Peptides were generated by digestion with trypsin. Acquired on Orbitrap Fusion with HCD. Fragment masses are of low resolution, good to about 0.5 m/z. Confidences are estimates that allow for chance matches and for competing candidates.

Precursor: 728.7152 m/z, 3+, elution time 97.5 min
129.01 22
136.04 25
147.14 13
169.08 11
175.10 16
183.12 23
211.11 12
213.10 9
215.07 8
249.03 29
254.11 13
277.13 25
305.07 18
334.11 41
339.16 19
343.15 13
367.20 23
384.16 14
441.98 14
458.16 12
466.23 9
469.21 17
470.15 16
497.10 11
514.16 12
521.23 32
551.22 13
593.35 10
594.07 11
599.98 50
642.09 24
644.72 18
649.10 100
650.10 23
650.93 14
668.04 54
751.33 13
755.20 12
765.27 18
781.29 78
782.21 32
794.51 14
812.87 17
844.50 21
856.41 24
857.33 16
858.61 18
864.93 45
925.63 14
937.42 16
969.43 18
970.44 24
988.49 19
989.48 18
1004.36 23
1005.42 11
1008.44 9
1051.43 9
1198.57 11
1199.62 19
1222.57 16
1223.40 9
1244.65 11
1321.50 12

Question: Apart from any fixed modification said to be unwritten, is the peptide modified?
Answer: No, there is none to report.

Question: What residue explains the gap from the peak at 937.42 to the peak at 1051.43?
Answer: Observed difference: 114.01. Matching residue: asparagine (N). Residue mass: 114.04.

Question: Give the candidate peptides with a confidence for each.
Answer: IYGYPVGIVGNNGVLFSESAK, 0.99

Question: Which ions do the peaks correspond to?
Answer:
129.01  y1-H2O
136.04  imm. Y
147.14  y1
249.03  a2 or b4++
277.13  b2
305.07  y3
334.11  b3
469.21  a4 or y9++
497.10  b4
521.23  y5
781.29  y7
782.21  y7 M+1
844.50  y17++
937.42  y9
1051.43  y10
1222.57  y12
1223.40  y12 M+1
1321.50  y13

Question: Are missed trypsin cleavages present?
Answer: Count: 0.